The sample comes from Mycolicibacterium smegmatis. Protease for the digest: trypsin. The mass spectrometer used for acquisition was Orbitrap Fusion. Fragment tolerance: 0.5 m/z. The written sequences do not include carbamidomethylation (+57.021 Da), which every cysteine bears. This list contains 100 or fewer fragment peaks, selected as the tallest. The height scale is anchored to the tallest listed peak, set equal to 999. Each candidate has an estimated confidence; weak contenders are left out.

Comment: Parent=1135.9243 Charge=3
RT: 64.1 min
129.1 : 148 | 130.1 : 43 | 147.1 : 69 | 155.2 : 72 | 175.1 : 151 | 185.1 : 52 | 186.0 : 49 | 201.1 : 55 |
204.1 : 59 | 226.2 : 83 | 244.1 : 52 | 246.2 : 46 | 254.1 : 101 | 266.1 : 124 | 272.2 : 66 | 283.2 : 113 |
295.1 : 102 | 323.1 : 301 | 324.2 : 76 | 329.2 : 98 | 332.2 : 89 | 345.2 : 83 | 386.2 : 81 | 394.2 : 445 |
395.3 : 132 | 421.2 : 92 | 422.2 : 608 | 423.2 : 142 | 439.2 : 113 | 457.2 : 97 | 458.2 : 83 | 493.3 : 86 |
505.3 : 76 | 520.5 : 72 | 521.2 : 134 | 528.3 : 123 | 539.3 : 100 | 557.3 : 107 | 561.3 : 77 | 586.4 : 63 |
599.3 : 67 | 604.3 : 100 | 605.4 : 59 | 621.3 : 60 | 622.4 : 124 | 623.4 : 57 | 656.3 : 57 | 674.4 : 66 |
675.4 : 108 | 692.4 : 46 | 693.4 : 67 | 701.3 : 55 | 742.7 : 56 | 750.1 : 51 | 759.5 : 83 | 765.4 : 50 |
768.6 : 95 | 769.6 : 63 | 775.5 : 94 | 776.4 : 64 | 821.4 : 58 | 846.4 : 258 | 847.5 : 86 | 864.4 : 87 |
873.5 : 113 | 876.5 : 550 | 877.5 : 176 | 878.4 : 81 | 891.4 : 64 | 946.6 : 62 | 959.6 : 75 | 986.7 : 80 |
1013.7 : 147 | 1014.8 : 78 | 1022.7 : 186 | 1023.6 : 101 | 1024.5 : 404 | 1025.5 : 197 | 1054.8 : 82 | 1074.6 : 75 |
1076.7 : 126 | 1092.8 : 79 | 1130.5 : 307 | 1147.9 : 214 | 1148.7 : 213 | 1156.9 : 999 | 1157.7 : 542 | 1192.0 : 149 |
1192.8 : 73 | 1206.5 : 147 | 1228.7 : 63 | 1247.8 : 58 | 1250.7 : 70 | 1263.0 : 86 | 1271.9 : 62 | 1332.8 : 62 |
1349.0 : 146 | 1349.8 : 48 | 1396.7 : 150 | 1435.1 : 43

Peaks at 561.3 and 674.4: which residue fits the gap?
Here the gap is 113.1, a match for leucine or isoleucine (L/I) with its residue mass of 113.1.

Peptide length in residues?
Number of residues: 34.

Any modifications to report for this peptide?
The answer is no.

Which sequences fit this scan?
QGPGVVTAGDIVPPAGVTVHNPDMHIATLNDKGK (99%)

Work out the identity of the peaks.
[(129.1, "y1-H2O"), (147.1, "y1"), (204.1, "y2"), (266.1, "b3-NH3"), (283.2, "b3"), (323.1, "b4-NH3"), (332.2, "y3"), (421.2, "b5-H2O"), (422.2, "b5-NH3"), (423.2, "b5-NH3 iso1"), (439.2, "b5"), (521.2, "b6-NH3"), (561.3, "y5"), (621.3, "b7-H2O"), (622.4, "b7-NH3"), (623.4, "b7-NH3 iso1"), (656.3, "y6-H2O"), (674.4, "y6"), (692.4, "b8-H2O"), (693.4, "b8-NH3"), (775.5, "y7"), (846.4, "y8"), (847.5, "y8 iso1"), (864.4, "b10-H2O"), (959.6, "y9"), (1024.5, "y19++"), (1076.7, "b12-H2O"), (1156.9, "y22++"), (1206.5, "y23++"), (1263.0, "y24++"), (1349.0, "y26++"), (1435.1, "y28++")]

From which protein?
DNA-directed RNA polymerase subunit alpha (rpoA, A0QSL8), residues 100 to 133.